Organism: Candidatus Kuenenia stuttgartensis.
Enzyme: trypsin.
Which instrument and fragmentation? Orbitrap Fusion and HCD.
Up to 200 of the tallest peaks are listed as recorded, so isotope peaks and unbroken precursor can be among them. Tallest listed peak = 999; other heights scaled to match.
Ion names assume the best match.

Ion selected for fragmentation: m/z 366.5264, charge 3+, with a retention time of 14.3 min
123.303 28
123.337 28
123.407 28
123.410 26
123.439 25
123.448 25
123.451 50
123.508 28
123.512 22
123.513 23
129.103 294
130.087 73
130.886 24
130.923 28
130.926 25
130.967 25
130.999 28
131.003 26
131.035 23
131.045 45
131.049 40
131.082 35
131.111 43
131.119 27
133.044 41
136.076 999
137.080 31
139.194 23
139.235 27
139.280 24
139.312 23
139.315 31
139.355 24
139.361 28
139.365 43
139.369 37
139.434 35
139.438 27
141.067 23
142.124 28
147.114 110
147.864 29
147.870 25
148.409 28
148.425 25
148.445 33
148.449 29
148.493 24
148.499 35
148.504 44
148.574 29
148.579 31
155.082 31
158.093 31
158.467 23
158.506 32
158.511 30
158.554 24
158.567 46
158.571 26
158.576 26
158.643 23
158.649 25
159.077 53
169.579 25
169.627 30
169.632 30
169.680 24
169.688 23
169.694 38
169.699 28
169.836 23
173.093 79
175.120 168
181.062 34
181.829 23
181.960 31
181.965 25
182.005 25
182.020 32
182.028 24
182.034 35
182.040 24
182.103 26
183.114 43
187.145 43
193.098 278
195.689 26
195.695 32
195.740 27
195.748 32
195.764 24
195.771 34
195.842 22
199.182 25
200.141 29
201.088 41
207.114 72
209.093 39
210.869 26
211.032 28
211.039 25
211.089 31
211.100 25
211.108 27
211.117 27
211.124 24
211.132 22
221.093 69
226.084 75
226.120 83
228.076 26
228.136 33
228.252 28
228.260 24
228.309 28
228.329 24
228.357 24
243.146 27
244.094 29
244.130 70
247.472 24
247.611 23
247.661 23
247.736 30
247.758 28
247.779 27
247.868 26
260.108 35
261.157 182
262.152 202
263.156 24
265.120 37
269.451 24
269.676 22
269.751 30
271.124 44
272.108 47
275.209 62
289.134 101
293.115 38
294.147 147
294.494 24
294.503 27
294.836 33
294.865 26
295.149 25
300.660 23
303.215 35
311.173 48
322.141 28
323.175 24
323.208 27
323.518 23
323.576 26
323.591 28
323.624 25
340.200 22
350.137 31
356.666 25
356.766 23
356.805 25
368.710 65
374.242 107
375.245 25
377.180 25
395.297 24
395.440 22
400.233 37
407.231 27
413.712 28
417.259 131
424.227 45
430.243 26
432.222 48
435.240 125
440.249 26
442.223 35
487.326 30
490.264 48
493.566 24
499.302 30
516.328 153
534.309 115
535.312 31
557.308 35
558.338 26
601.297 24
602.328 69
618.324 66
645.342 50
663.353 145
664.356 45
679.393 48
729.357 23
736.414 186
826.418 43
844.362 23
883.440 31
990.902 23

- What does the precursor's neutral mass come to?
  1096.557 Da, where the mass equals 3 times (m/z − 1.00728).

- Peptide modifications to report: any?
  Yes, it bears carbamidomethylation on C7.

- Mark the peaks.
  147.114 y1, 275.209 y2, 435.240 y3, 534.309 y4, 663.353 y5, 826.418 y6, 413.712 y6^2+, 883.440 y7, 442.223 y7^2+, 295.149 y7^3+, 129.103 y1-18, 130.087 y1-17, 645.342 y5-18, 323.175 y5-18^2+, 187.145 a2, 322.141 TGY internal, 350.137 GYE internal, 133.044 Imm-C(cam), 136.076 Imm-Y, 137.080 Imm-Y isotope, 535.312 y4 isotope, 664.356 y5 isotope

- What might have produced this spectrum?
  ITGYEVC(cam)KK [0.99]
Apparently also in the isolation window: YAEGYVNKR [z=3] - 175.120 y1, 303.215 y2, 417.259 y3, 516.328 y4, 679.393 y5, 736.414 y6